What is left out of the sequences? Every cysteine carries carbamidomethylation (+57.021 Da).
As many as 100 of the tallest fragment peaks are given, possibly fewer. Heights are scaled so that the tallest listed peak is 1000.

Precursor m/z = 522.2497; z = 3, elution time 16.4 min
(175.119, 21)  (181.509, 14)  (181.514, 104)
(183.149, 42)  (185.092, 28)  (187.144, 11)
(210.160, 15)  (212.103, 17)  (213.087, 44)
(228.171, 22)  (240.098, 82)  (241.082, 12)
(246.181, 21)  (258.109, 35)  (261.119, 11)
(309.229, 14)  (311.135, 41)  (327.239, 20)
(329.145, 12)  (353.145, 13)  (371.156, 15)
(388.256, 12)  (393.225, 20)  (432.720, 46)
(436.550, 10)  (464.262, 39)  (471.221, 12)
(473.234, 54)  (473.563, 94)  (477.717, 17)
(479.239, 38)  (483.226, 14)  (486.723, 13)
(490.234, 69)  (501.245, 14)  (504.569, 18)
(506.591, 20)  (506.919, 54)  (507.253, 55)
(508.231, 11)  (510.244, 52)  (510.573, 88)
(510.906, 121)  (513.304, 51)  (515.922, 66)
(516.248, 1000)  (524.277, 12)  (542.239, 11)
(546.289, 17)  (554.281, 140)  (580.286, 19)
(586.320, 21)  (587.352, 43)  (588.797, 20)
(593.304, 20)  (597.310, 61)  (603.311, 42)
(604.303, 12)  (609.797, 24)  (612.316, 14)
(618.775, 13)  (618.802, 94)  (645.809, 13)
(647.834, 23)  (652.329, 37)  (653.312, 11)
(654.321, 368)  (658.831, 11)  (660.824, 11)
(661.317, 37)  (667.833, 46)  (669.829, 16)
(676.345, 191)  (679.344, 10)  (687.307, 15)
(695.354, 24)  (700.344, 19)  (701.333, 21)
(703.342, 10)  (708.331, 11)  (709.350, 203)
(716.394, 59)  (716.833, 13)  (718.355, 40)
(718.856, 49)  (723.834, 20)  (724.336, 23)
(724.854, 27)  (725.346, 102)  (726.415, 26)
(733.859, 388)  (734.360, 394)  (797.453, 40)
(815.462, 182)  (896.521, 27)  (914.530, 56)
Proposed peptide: EQAEKDRDEAFAR - 0.99
Mods: none | Calculated monoisotopic mass: 1563.7277 Da | Precursor error: -0.3 ppm | Matched intensity: 43% | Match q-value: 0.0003 | Observed mass: 1563.727 Da
Matched peaks: 516.25 = precursor-H2O+++, 654.32 = y11++, 709.35 = y12-H2O++, 554.28 = y9++, 618.80 = y10++, 240.10 = b2-H2O+, 490.23 = y8++, 718.86 = y12++ M+1, 432.72 = y7++, 311.14 = b3-H2O+, 718.36 = y12++, 464.26 = y4+, 479.24 = y12+++, 258.11 = b2+, 609.80 = y10-H2O++, 175.12 = y1+, 593.30 = y5+, 393.23 = y3+, 477.72 = b8-H2O++, 687.31 = b12-NH3++, 645.81 = y11-NH3++, 486.72 = b8++, 241.08 = b2-NH3+, 329.15 = b3+, 708.33 = y6+, 542.24 = b9-H2O++, 436.55 = y11+++

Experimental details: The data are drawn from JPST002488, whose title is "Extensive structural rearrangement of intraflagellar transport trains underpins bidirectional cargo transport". Species sampled: Chlamydomonas reinhardtii. Conditions of this sample: strain: CC-4422 (dhc1b-3, mt+); genotype: dhc1b-3 temperature-sensitive dynein-2 heavy chain mutant; material: cilia; treatment: 34 °C for 10 hours, in situ DSSO cross-linking; medium: Tris-acetate-phosphate (TAP); extract: DSSO cross-linked peptides, size exclusion chromatography fraction; fraction: SEC B12. The peptides result from digestion with trypsin. Acquisition was done on Orbitrap Eclipse.